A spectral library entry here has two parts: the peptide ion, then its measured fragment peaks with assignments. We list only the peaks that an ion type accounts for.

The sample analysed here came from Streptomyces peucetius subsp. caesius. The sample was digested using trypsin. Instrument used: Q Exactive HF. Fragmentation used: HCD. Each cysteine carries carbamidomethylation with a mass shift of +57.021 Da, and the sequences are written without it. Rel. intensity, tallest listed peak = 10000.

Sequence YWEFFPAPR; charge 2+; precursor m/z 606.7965
84.045  900 = imm E-H2O
120.081  6383 = imm F
136.076  10000 = imm Y
141.102  1874 = internal PA-CO
158.093  942 = y1-NH3
159.092  6279 = imm W
169.098  1199 = internal PA
175.119  5907 = y1
255.146  2560 = y2-NH3
272.172  1876 = y2
316.129  995 = internal WE
322.155  4896 = a2
350.151  3077 = b2
440.262  6011 = y4
587.331  2822 = y5
734.395  6333 = y6
845.432  1092 = y7-H2O
863.441  9470 = y7
Certainty: 0.99

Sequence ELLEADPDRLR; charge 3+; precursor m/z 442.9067
102.055  521 = a1
112.087  276 = imm R-NH3
175.119  1686 = y1
185.092  214 = internal DP-CO
199.181  1035 = internal LL-CO
213.086  509 = internal DP
215.139  2886 = a2
222.656  1731 = y3(2+)
225.124  303 = b2-H2O
227.176  308 = internal LL
243.134  1053 = b2
288.205  352 = y2
319.692  261 = y5-H2O(2+)
320.183  1074 = y5-NH3(2+)
328.696  10000 = y5(2+)
338.209  181 = b3-H2O
369.190  241 = internal PDR
386.211  269 = y6(2+)
421.728  1531 = y7(2+)
477.246  611 = y8-H2O(2+)
482.269  185 = internal PDRL
486.249  2228 = y8(2+)
542.307  314 = y4-NH3
542.791  1197 = y9(2+)
639.359  632 = y5-NH3
Certainty: 0.99

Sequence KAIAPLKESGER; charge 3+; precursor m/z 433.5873
102.056  912 = imm E
112.088  934 = imm R-NH3
158.093  2284 = y1-NH3
175.119  10000 = y1
183.113  1426 = b2-NH3
200.139  1188 = b2
339.240  1177 = internal PLK
353.180  1289 = y6(2+)
361.186  1283 = y3
367.231  1187 = b4-NH3
384.262  3212 = b4
448.216  5396 = y4
458.248  5302 = y8(2+)
481.316  981 = b5
493.764  2599 = y9(2+)
559.248  1694 = y5-H2O
577.255  8417 = y5
585.824  896 = y11(2+)
586.329  896 = y11(2+)+i
705.354  5870 = y6
818.440  1499 = y7
915.494  2803 = y8
986.531  1237 = y9
Certainty: 0.99

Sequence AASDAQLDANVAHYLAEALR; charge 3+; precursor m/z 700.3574
159.077  1449 = internal AS
175.119  4241 = y1
186.088  938 = internal AN
187.071  1747 = internal DA
200.103  2905 = internal AQ
201.123  1704 = internal LD-CO
203.066  2734 = internal SD
229.118  1713 = internal LD
230.114  1059 = b3
256.092  2316 = internal ASD-H2O
274.102  3301 = internal ASD
301.114  2107 = internal DAN
315.129  1652 = internal DAQ
327.131  1807 = b4-H2O
342.213  909 = y3-NH3
345.139  1854 = b4
359.240  2288 = y3
398.170  954 = b5-H2O
416.178  1356 = b5
486.766  1851 = y8(2+)
488.281  1094 = y4
559.317  2915 = y5
664.358  1771 = y12(2+)
672.404  4521 = y6
721.875  3730 = y13(2+)
778.417  4695 = y14(2+)
833.924  2612 = y15-NH3(2+)
835.467  6973 = y7
842.447  1118 = y15(2+)
877.959  1343 = y16(2+)
878.458  1967 = y16(2+)+i
972.529  7173 = y8
1043.565  10000 = y9
1142.617  1851 = y10
1256.663  1860 = y11
1327.694  1519 = y12
1442.733  2261 = y13
1555.802  948 = y14
Certainty: 0.99

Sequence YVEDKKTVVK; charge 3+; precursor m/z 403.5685
84.082  4038 = imm K-NH3
129.102  4380 = y1-H2O
130.086  2727 = y1-NH3
136.076  10000 = imm Y
147.113  2666 = y1
201.123  478 = internal TV
235.145  3281 = a2
246.181  688 = y2
351.748  1208 = y6(2+)
446.301  655 = y4
464.778  838 = y8-H2O(2+)
523.316  1175 = y9(2+)
Certainty: 0.99